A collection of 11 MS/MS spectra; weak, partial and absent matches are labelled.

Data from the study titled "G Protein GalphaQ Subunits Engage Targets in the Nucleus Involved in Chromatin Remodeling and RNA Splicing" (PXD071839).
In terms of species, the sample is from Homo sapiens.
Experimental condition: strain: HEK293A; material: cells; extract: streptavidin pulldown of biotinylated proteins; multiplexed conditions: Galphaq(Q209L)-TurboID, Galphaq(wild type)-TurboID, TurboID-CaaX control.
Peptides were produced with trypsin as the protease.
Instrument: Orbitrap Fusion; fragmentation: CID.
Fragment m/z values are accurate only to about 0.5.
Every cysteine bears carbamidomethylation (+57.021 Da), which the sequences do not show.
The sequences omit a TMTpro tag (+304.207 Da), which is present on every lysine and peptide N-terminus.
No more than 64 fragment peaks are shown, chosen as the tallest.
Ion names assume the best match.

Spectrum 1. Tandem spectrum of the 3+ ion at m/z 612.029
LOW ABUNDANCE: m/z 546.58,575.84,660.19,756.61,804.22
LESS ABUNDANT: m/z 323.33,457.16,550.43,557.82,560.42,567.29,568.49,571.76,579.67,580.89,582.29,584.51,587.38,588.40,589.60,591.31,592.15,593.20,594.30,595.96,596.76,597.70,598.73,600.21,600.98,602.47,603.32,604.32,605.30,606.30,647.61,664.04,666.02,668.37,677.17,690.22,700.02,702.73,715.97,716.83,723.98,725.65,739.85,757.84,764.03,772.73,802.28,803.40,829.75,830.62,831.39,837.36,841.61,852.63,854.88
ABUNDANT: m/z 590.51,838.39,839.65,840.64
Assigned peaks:
557.82	b7++
830.62	b9++
Possible peptides:
* HQTNISELKR, low
* PGIAGKTGSPGQR, very low
Different peptides fit this precursor.

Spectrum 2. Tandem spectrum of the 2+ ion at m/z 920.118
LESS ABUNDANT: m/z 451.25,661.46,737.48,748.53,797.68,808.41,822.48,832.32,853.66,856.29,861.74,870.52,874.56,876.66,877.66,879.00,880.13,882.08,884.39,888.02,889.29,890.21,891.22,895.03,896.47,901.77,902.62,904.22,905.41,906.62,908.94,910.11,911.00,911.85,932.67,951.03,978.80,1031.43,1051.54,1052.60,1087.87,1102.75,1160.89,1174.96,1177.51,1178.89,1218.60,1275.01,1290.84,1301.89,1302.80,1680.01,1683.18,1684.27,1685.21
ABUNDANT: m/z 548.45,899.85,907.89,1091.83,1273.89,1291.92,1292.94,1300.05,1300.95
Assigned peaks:
451.25	y1
548.45	y2
661.46	y3
748.53	y4
861.74	y5
932.67	y6
1102.75	y8
737.48	b1
978.80	b4
1091.83	b5
1178.89	b6
1291.92	b7
1160.89	b6-H2O
1273.89	b7-H2O
1275.01	b7-H2O iso1
1292.94	b7 iso1
Possible peptides:
* KAVAISLPK, high
Bonds covered: 7 of 8; Species: Homo sapiens

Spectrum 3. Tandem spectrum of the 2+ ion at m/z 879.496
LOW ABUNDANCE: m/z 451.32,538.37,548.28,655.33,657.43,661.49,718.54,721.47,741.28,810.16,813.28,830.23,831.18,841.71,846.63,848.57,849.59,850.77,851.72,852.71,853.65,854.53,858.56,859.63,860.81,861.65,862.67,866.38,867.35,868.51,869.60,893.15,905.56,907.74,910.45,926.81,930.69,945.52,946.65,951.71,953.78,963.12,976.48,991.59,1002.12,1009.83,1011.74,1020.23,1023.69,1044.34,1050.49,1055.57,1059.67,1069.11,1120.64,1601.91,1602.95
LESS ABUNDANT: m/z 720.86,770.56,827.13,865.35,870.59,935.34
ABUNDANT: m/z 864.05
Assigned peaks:
451.32	y1
538.37	y2
853.65	y5
910.45	y6
1023.69	y7
848.57	b5
905.56	b6
976.48	b7
718.54	b4-NH3
849.59	b5 iso1
Possible peptides:
* ACQALGAMLSK, fairly high
Bonds covered: 6 of 10; Species: Homo sapiens

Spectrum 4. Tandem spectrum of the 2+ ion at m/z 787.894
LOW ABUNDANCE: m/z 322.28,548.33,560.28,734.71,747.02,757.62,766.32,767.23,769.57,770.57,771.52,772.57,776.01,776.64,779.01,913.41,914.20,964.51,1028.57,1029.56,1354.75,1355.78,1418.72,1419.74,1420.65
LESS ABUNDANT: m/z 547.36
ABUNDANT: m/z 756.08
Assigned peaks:
547.36	y5
1028.57	b7
779.01	prec-H2O++
548.33	y5 iso1
1029.56	b7 iso1
Possible peptides:
* TMATM[+15.9949]GDTLASR, very low
* TM[+15.9949]ATMGDTLASR, very low
Same sequence; the site is what is uncertain.

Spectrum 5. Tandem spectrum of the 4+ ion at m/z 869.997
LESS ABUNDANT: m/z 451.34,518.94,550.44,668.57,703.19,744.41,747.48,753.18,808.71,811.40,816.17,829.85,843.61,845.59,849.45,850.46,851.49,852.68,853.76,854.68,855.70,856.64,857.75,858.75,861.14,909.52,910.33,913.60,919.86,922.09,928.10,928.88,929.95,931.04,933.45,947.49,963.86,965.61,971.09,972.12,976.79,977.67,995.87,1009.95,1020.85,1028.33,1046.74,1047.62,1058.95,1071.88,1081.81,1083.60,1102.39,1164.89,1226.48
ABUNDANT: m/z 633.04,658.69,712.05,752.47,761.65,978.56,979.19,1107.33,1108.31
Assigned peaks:
451.34	y1
550.44	y2
1046.74	y7
658.69	y9++
978.56	y15++
1028.33	y16++
1071.88	y17++
1107.33	y18++
1164.89	y19++
850.46	b2
518.94	b4++
633.04	b6++
668.57	b7++
712.05	b8++
761.65	b9++
995.87	b13++
1081.81	b15++
747.48	y4-NH3
1047.62	y7 iso1
Possible peptides:
* LKGEIDASVPELEGDLRGPQVDVK, high
Bonds covered: 12 of 23; Species: Homo sapiens

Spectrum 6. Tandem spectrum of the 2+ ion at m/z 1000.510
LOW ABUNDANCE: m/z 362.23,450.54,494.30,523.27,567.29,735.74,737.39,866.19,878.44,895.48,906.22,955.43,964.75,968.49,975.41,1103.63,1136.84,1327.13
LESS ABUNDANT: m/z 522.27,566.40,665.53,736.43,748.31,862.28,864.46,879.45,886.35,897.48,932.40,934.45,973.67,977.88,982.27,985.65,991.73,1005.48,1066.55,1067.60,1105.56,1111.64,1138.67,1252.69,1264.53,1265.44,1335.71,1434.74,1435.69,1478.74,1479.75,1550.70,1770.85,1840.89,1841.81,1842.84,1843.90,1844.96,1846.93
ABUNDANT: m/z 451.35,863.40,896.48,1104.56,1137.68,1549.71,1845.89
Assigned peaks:
451.35	y1
566.40	y2
665.53	y3
736.43	y4
896.48	y5
1066.55	y7
1137.68	y8
1252.69	y9
1478.74	y11
362.23	b1
522.27	b2
748.31	b4
863.40	b5
934.45	b6
1005.48	b7
1104.56	b8
1264.53	b9
1335.71	b10
1434.74	b11
1549.71	b12
878.44	y5-H2O
879.45	y5-NH3
494.30	a2
991.73	prec-H2O++
523.27	b2 iso1
567.29	y2 iso1
737.39	y4 iso1
864.46	b5 iso1
897.48	y5 iso1
1067.60	y7 iso1
1105.56	b8 iso1
1138.67	y8 iso1
1265.44	b9 iso1
1435.69	b11 iso1
1479.75	y11 iso1
1550.70	b12 iso1
Possible peptides:
* GCPEDAAVCAVDK, high
Bonds covered: 11 of 12; Species: Homo sapiens

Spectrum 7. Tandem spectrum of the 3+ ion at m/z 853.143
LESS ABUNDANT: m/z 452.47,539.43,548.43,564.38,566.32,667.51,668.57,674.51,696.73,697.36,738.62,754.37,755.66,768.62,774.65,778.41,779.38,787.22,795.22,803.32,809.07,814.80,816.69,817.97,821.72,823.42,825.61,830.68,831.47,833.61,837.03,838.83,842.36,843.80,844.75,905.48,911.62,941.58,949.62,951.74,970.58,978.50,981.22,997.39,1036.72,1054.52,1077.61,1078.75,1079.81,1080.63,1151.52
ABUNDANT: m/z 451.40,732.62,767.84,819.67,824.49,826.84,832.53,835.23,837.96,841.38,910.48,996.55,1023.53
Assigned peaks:
451.40	y1
566.32	y2
910.48	y5
1023.53	y6
978.50	b6
1077.61	b7
668.57	b9++
732.62	b11++
767.84	b12++
824.49	b13++
996.55	b16++
778.41	y4-NH3
667.51	y3 or y10-H2O++
452.47	y1 iso1
911.62	y5 iso1
Possible peptides:
* AVVQYLVEEGAAIDQTDK, fairly high
Bonds covered: 8 of 17; Species: Homo sapiens

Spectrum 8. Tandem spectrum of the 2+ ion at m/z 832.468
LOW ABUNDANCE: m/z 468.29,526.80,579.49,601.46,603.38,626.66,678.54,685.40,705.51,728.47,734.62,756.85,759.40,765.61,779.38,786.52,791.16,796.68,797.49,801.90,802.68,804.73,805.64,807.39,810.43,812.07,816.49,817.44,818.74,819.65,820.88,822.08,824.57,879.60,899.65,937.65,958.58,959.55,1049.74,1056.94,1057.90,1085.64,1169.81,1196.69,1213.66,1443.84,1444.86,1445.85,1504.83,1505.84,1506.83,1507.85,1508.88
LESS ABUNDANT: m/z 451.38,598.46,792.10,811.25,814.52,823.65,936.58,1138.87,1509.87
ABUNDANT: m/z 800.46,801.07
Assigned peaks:
451.38	y1
579.49	y2
678.54	y3
765.61	y4
879.60	y5
936.58	y6
1049.74	y7
468.29	b1
728.47	b3
899.65	b5
1085.64	b7
1213.66	b8
958.58	a6
598.46	b2-NH3 or y8++
823.65	prec-H2O++
937.65	y6 iso1
Possible peptides:
* YM[+15.9949]IGNSVQK, fairly high
Bonds covered: 8 of 8; Species: Homo sapiens

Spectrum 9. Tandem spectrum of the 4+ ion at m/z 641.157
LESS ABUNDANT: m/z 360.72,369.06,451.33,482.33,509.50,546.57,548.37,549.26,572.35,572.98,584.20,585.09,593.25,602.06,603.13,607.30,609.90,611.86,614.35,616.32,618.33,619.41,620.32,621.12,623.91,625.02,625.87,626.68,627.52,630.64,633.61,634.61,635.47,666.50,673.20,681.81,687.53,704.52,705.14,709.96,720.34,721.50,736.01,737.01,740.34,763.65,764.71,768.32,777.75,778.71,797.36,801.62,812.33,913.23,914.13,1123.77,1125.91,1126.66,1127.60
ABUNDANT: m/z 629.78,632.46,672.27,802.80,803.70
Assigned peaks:
451.33	y1
572.35	y4++
629.78	y5++
736.01	y7++
913.23	y10++
482.33	b3++
546.57	b4++
603.13	b5++
709.96	b7++
Possible peptides:
* KPEQIVDFLKK, high
Bonds covered: 7 of 10; Species: Homo sapiens

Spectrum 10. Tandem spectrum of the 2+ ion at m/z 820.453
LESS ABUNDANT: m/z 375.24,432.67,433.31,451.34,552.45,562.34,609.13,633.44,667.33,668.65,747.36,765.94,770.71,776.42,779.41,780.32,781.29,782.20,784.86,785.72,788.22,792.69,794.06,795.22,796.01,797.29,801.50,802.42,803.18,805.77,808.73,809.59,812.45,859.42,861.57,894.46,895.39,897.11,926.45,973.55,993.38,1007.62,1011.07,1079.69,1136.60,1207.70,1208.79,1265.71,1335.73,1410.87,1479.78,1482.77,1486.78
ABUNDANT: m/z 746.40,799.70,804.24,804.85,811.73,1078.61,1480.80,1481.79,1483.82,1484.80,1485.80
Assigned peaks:
375.24	y3
667.33	y5
781.29	y6
894.46	y7
1007.62	y8
1078.61	y9
1207.70	y10
433.31	b1
562.34	b2
633.44	b3
746.40	b4
859.42	b5
973.55	b6
1136.60	b7
1265.71	b8
1335.73	b9-NH3
811.73	prec-H2O++
747.36	b4 iso1
895.39	y7 iso1
1079.69	y9 iso1
1208.79	y10 iso1
Possible peptides:
* QEAILNYESLR, high
Bonds covered: 8 of 10; Species: Homo sapiens

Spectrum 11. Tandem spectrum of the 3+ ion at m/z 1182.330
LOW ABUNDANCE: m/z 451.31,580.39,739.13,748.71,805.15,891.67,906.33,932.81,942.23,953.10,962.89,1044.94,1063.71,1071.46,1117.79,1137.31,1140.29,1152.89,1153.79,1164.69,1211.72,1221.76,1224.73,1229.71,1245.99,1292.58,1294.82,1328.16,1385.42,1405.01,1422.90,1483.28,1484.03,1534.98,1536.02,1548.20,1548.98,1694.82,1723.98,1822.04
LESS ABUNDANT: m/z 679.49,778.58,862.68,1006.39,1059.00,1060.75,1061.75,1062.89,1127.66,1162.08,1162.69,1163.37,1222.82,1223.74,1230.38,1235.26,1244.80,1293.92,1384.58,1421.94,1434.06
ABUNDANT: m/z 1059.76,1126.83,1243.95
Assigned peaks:
451.31	y1
580.39	y2
679.49	y3
778.58	y4
891.67	y5
1059.76	y7
1222.82	y8
1293.92	y9
1421.94	y10
1534.98	y11
1822.04	y14
748.71	b8++
805.15	b9++
1723.98	b10
862.68	b10++
1006.39	b13++
1062.89	b14++
1126.83	b15++
1162.08	b16++
1243.95	b17++
1384.58	b20++
1434.06	b21++
1483.28	b22++
1221.76	b5-NH3
1117.79	b15-H2O++
1060.75	y7 iso1
1223.74	y8 iso1
1294.82	y9 iso1
1422.90	y10 iso1
1536.02	y11 iso1
Possible peptides:
* KEEENASVIDSAELQAYPALVVEK, high
Bonds covered: 13 of 23; Species: Homo sapiens